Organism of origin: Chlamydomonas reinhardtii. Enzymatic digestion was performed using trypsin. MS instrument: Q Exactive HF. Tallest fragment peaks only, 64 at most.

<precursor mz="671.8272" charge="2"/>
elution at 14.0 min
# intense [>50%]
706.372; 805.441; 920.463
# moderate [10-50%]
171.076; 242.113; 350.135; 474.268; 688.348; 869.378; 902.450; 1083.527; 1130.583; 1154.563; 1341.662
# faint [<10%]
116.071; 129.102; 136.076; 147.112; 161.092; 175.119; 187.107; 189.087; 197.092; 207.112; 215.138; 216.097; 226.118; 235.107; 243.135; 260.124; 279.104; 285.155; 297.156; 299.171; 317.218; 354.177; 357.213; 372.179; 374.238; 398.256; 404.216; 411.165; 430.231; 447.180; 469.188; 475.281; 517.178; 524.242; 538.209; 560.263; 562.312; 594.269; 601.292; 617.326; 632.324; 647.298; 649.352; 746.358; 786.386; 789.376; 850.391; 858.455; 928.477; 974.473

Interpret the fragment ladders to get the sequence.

Precursor m/z = 671.8272, charge = 2+, neutral mass = 1341.640 Da.

The y ladder begins at 19.018 (water plus a proton) and is read from the C-terminus:
y1 147.112: +128.094 = K
y3 374.238: +227.126 = a gap consistent with A + R, or L/I + N, or Q + V
y4 475.281: +101.043 = T
y5 562.312: +87.031 = S
y6 649.352: +87.040 = S
y7 706.372: +57.020 = G
y8 805.441: +99.069 = V
y9 920.463: +115.022 = D
y10 1083.527: +163.064 = Y
y11 1154.563: +71.036 = A
From the final y ion to the whole peptide (MH+): 188.08 = a gap consistent with S + T

From a start of one proton (1.007), the b ions read from the N-terminal end:
b2 189.087: +188.080 = a gap consistent with G + M, or S + T
b3 260.124: +71.037 = A
b5 538.209: +278.085 = a gap consistent with D + Y, or M + M(+15.99)

These singly charged ions give only part of the sequence: {188.080}AYDVGSST{227.126}K.

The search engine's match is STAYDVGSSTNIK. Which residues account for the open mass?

188.080: ST, 188.080 by calculation
227.126: NI, 227.127 by calculation
Peptide mass: 1341.641 Da (calculated).

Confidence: very strong
Fragment annotation: 147.112 [y(1) +K], 374.238 [y(3) +NI], 475.281 [y(4) +T], 562.312 [y(5) +S], 649.352 [y(6) +S], 706.372 [y(7) +G], 805.441 [y(8) +V], 920.463 [y(9) +D], 1083.527 [y(10) +Y], 1154.563 [y(11) +A], 189.087 [b(2) +ST], 260.124 [b(3) +A], 538.209 [b(5) +YD], 129.102 [y(1)-18], 357.213 [y(3)-17], 632.324 [y(6)-17], 902.450 [y(9)-18], 171.076 [b(2)-18], 242.113 [b(3)-18], 161.092 [a(2)], 207.112 [int. AY-28], 216.097 [int. TN], 235.107 [int. AY], 350.135 [int. AYD], 136.076 [imm Y]